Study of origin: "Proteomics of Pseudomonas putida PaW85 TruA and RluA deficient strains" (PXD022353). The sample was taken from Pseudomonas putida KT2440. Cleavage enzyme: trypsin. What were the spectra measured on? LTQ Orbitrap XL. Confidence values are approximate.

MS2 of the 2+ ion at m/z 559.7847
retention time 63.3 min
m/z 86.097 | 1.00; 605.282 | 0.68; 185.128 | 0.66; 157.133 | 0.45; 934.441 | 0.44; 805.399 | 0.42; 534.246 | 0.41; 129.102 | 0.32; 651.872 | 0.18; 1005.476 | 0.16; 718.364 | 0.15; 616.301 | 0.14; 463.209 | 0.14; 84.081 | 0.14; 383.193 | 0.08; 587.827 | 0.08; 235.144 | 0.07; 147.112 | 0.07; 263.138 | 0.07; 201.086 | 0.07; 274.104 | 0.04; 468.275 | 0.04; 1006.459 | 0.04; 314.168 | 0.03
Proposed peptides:
* IAESLAAC(cam)GAR (confidence 99%)
Modifications: carbamidomethylation on C8 | Molecular formula: C45H79N15O16S | Monoisotopic mass: 1117.5550 Da | Mass error: -0.1 ppm | Intensity explained: 80% | Protein match: Endoribonuclease (PP_2247, Q88KP3) | Neutral mass: 1117.555 Da | Residues the ladder does not order: C8-R11
Annotated peaks: immonium L/I 86.097 | y6 605.282 | b2 185.128 | a2 157.133 | y9 934.441 | y8 805.399 | y5 534.246 | y10 1005.476 | y7 718.364 | y4 463.209 | b4-H2O 383.193 | AE internal 201.086 | b3 314.168